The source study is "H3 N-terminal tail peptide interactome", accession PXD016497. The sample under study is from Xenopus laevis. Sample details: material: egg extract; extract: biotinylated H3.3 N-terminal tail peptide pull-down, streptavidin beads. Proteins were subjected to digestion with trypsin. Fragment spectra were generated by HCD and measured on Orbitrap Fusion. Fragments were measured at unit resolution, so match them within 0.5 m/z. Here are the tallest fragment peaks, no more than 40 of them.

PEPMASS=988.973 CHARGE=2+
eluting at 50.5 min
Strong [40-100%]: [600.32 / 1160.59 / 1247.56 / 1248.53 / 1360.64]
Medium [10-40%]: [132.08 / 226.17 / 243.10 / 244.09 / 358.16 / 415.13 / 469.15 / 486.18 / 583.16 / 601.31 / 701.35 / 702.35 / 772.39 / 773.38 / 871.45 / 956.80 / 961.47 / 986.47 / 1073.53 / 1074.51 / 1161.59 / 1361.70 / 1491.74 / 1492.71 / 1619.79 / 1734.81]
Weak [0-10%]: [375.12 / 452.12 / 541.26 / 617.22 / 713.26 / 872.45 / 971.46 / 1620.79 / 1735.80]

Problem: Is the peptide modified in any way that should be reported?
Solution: None.

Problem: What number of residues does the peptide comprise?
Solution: It has 19 residues.

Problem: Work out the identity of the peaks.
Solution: 1247.56 = y12 | 600.32 = y5 | 1248.53 = y12 13C | 1360.64 = y13 | 1160.59 = y11 | 1361.70 = y13 13C | 772.39 = y7 | 701.35 = y6 | 1491.74 = y14 | 243.10 = b2 | 486.18 = b5 | 1161.59 = y11 13C | 871.45 = y8 | 601.31 = y5 13C | 1073.53 = y10 | 1492.71 = y14 13C | 469.15 = b5-NH3 | 986.47 = y9 | 226.17 = b2-NH3 | 1619.79 = y16 | 1074.51 = y10 13C | 773.38 = y7 13C | 358.16 = b3 | 415.13 = b4 | 702.35 = y6 13C | 1734.81 = y17 | 713.26 = b7-NH3 | 617.22 = b6 | 1735.80 = y17 13C | 1620.79 = y16 13C | 872.45 = y8 13C

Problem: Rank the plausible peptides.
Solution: NQDGAMLSSSDVATPSLQR
Confidence: 99%

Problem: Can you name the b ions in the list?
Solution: b2, b3, b4, b5 and b6.

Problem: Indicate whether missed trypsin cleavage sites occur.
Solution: Missed cleavages: none.

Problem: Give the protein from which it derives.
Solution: Eukaryotic Translation initiation factor 4E transporter isoform X1 (eif4enif1.L, A0A8J0VDB7), residues 501 to 519 (other genes whose proteins hold it: 2).